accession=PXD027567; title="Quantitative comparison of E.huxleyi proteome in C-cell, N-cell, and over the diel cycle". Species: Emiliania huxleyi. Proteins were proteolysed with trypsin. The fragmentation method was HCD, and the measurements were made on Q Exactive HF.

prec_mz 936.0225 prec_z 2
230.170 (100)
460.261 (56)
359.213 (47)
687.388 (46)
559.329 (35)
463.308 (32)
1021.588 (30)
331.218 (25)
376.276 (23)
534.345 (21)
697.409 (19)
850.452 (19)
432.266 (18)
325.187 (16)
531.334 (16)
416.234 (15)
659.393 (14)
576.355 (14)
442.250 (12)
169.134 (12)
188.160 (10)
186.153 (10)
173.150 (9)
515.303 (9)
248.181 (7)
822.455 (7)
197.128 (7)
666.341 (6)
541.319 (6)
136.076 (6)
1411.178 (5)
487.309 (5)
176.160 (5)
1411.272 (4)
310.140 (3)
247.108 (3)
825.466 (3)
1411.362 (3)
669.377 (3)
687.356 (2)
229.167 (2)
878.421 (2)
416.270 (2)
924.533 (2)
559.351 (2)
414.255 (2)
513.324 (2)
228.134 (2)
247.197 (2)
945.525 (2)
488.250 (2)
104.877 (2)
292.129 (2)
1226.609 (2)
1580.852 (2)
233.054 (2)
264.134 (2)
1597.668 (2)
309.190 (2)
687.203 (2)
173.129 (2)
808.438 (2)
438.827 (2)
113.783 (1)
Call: [TMT6plex]-ETVQYPVQYASK[TMT6plex] (confidence 99%)
Molecular formula: C80[13C]8H137N17[15N]2O25 | Calculated mass: 1870.0242 Da | Matched intensity: 80% | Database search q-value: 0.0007 | From protein: Cell division cycle protein 48 (EMIHUDRAFT_421356, R1F027) | Protein's organism: Emiliania huxleyi
Peak labels: 136.076 imm Y | 169.134 internal PV-28 | 197.128 internal PV | 228.134 internal VQ | 230.170 cleaved tag | 264.134 internal QY-28 | 292.129 internal QY | 325.187 internal PVQ | 331.218 a1 | 359.213 b1 | 376.276 y1 | 432.266 a2 | 442.250 b2-18 | 460.261 b2 | 463.308 y2 | 488.250 internal VQYP | 531.334 a3 | 534.345 y3 | 541.319 b3-18 | 559.329 b3 | 659.393 a4 | 669.377 b4-18 | 687.388 b4 | 697.409 y4 | 808.438 y5-17 | 822.455 a5 | 825.466 y5 | 850.452 b5 | 924.533 y6 | 1021.588 y7